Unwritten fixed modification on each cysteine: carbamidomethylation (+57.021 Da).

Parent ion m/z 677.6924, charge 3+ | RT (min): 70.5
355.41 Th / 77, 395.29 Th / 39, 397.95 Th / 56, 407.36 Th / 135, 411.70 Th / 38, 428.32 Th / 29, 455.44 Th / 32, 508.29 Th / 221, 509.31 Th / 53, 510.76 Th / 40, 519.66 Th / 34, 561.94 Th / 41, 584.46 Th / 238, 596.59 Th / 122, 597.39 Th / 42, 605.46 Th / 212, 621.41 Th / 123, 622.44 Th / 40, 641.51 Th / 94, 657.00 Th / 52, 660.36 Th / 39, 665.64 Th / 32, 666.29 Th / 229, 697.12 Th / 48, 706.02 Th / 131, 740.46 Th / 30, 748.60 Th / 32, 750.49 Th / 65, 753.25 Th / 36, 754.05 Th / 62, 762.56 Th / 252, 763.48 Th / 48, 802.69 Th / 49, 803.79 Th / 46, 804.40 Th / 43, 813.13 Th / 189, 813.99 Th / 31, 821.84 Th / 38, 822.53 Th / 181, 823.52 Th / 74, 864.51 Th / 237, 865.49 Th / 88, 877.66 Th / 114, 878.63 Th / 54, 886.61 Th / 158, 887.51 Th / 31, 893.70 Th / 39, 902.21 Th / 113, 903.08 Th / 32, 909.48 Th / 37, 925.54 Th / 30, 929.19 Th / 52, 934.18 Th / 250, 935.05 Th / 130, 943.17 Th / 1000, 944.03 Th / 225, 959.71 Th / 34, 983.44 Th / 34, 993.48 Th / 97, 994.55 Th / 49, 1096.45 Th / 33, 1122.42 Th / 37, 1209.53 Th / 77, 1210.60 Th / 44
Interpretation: LDAKPSPISEENELTFIK
Probability: 0.99
Not ruled out: -
Modified residues: none
Calculated monoisotopic mass: 2030.0572 Da
Bond coverage: 13 of 17
Fragment annotation:
407.36: y3
508.29: y4
621.41: y5
750.49: y6
864.51: y7
993.48: y8
561.94: y9^2
1209.53: y10
605.46: y10^2
902.21: y16^2
959.71: y17^2
428.32: b4
822.53: b8
411.70: b8^2
909.48: b9
455.44: b9^2
584.46: b11^2
641.51: b12^2
706.02: b13^2
762.56: b14^2
813.13: b15^2
886.61: b16^2
943.17: b17^2
877.66: b16-H2O^2
934.18: b17-H2O^2
509.31: y4+i
622.44: y5+i
823.52: b8+i
865.49: y7+i
994.55: y8+i
1210.60: y10+i

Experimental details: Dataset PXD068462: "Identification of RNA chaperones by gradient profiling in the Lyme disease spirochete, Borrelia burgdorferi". Sample organism: Borreliella burgdorferi. The peptides come from proteins digested with trypsin. Spectra from LTQ Orbitrap Velos, fragmentation method CID. Fragment m/z values are accurate only to about 0.5.